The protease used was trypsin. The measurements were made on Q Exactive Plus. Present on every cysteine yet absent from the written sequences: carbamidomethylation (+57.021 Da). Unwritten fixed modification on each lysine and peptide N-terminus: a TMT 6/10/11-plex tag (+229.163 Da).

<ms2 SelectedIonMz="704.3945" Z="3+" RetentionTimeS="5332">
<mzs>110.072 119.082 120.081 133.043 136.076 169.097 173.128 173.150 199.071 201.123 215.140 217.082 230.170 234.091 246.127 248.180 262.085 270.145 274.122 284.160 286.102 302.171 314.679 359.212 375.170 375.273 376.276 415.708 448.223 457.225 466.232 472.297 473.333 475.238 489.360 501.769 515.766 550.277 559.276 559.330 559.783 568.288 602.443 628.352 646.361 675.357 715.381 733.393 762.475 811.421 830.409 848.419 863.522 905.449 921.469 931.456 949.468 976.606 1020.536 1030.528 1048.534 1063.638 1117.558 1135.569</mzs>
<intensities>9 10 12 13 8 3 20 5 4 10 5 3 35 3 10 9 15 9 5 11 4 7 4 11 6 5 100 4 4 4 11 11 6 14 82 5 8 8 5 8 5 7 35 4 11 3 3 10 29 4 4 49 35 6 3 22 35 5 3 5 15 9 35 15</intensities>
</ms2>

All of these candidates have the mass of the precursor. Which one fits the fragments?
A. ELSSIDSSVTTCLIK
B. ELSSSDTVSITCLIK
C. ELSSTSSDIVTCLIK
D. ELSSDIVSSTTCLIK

B, ELSSSDTVSITCLIK.

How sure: 0.99
Annotated peaks: imm. C(cam) 133.043 | internal-LS-CO 173.128 | internal-DT-H2O 199.071 | internal-LS 201.123 | internal-IT 215.140 | internal-DT 217.082 | intact tag 230.170 | internal-TC-CO 234.091 | internal-CL-CO 246.127 | internal-TC 262.085 | internal-CL 274.122 | internal-SIT-H2O 284.160 | internal-SIT 302.171 | b1+ 359.212 | internal-ITC 375.170 | y1+ 376.276 | b2+ 472.297 | y2+ 489.360 | b3+ 559.330 | y3+ 602.443 | b4-H2O+ 628.352 | b4+ 646.361 | b5-H2O+ 715.381 | b5+ 733.393 | y4+ 762.475 | b6-H2O+ 830.409 | b6+ 848.419 | y5+ 863.522 | a7+ 921.469 | b7-H2O+ 931.456 | b7+ 949.468 | y6+ 976.606 | a8+ 1020.536 | b8-H2O+ 1030.528 | b8+ 1048.534 | y7+ 1063.638 | b9-H2O+ 1117.558 | b9+ 1135.569